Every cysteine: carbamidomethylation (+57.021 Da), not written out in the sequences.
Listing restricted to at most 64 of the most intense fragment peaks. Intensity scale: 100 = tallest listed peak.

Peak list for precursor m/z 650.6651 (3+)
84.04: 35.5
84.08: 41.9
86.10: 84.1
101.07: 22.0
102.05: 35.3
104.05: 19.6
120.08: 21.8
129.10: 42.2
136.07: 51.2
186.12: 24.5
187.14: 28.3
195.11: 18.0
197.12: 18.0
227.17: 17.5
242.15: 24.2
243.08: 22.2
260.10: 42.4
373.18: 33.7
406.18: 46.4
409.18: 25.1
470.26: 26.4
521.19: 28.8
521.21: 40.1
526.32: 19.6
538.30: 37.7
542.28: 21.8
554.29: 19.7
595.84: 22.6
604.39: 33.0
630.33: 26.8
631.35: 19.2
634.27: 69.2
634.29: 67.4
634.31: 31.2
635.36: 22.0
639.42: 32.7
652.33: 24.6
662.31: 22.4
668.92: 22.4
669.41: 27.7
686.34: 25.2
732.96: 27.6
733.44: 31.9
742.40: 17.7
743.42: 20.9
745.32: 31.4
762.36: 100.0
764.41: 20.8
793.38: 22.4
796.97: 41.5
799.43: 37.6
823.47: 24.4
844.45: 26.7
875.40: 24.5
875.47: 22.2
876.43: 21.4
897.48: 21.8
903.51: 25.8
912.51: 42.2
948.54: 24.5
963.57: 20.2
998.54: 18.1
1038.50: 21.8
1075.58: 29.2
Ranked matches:
1. LLDQLTDIYLQLDCAR - 0.99
Mods: only the fixed ones
Precursor mass error: -9.9 ppm
Bonds covered: 9 of 15
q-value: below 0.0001
Protein: Ubiquitin conjugation factor E4 B (UBE4B, O95155)
Precursor neutral mass: 1948.973 Da
Matched peaks:
84.04: 35.5 [immonium Q-NH3]
84.08: 41.9 [none]
86.10: 84.1 [immonium L/I]
101.07: 22.0 [none]
102.05: 35.3 [none]
104.05: 19.6 [none]
120.08: 21.8 [none]
129.10: 42.2 [none]
136.07: 51.2 [none]
186.12: 24.5 [none]
187.14: 28.3 [none]
195.11: 18.0 [none]
197.12: 18.0 [none]
227.17: 17.5 [b2]
242.15: 24.2 [none]
243.08: 22.2 [none]
260.10: 42.4 [none]
373.18: 33.7 [none]
406.18: 46.4 [y3]
409.18: 25.1 [none]
470.26: 26.4 [b4]
521.19: 28.8 [none]
521.21: 40.1 [y4]
526.32: 19.6 [none]
538.30: 37.7 [none]
542.28: 21.8 [none]
554.29: 19.7 [none]
595.84: 22.6 [none]
604.39: 33.0 [none]
630.33: 26.8 [none]
631.35: 19.2 [none]
634.27: 69.2 [none]
634.29: 67.4 [y5]
634.31: 31.2 [none]
635.36: 22.0 [none]
639.42: 32.7 [none]
652.33: 24.6 [none]
662.31: 22.4 [none]
668.92: 22.4 [none]
669.41: 27.7 [none]
686.34: 25.2 [none]
732.96: 27.6 [none]
733.44: 31.9 [none]
742.40: 17.7 [none]
743.42: 20.9 [none]
745.32: 31.4 [y6-NH3]
762.36: 100.0 [y6]
764.41: 20.8 [none]
793.38: 22.4 [none]
796.97: 41.5 [none]
799.43: 37.6 [b7]
823.47: 24.4 [none]
844.45: 26.7 [none]
875.40: 24.5 [none]
875.47: 22.2 [none]
876.43: 21.4 [none]
897.48: 21.8 [none]
903.51: 25.8 [none]
912.51: 42.2 [b8]
948.54: 24.5 [none]
963.57: 20.2 [none]
998.54: 18.1 [none]
1038.50: 21.8 [y8]
1075.58: 29.2 [b9]

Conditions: Sample source (organism): Homo sapiens. Experimental condition: material: induced pluripotent stem cells; strain: 32R1-P32. Peptides were generated by digestion with trypsin. These spectra were measured on TripleTOF 5600.